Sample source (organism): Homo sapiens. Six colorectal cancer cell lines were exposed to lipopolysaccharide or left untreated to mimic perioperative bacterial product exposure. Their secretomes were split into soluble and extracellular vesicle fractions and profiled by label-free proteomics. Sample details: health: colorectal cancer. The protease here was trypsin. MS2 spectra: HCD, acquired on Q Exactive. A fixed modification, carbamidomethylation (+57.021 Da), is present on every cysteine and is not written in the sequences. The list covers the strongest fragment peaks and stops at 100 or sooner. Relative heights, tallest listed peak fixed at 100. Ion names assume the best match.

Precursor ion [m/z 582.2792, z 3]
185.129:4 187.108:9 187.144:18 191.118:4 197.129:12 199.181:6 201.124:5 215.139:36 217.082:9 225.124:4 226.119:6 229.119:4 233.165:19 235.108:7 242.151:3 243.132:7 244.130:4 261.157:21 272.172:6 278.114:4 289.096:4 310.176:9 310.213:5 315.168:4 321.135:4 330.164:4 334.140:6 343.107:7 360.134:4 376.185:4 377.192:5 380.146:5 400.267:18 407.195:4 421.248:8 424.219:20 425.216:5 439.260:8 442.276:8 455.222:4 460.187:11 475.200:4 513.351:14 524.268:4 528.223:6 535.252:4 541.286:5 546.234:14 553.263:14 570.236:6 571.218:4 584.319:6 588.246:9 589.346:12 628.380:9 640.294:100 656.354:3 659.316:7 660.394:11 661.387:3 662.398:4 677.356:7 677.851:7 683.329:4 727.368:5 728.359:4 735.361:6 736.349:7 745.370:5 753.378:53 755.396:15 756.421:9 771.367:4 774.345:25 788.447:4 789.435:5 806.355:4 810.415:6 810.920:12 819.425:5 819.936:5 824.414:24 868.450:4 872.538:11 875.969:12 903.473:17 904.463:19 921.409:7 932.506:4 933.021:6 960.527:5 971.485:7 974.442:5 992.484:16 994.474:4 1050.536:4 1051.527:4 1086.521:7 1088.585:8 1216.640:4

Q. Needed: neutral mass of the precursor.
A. In daltons, 1743.816, from (m/z − 1.00728) × 3.

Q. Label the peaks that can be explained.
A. {"261.157": "y2", "424.219": "y3", "553.263": "y4", "640.294": "y5", "753.378": "y6", "377.192": "y6^2", "824.414": "y7", "971.485": "y8", "1086.521": "y9", "187.108": "b2", "315.168": "b3", "475.200": "b4", "546.234": "b5", "659.316": "b6", "774.345": "b7", "921.409": "b8", "244.130": "y2-NH3", "407.195": "y3-NH3", "535.252": "y4-H2O", "735.361": "y6-H2O", "736.349": "y6-NH3", "528.223": "b5-H2O", "974.442": "b9-H2O", "330.164": "internal-ISE", "334.140": "internal-DFA", "360.134": "internal-QCA", "376.185": "internal-LDF", "380.146": "internal-SEY", "460.187": "internal-CALD"}

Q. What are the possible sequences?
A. SVQCALDFAISEYNK
P(correct): 0.99
Competing matches: none
Apparently also in the isolation window: EILTLLQGVHQGAGFQDIPKR, 4+, precursor 580.83. Ions: b2 243.132, y3 400.267, y4 513.351, y5 628.380, y8 960.527, y10 1088.585, y11 1216.640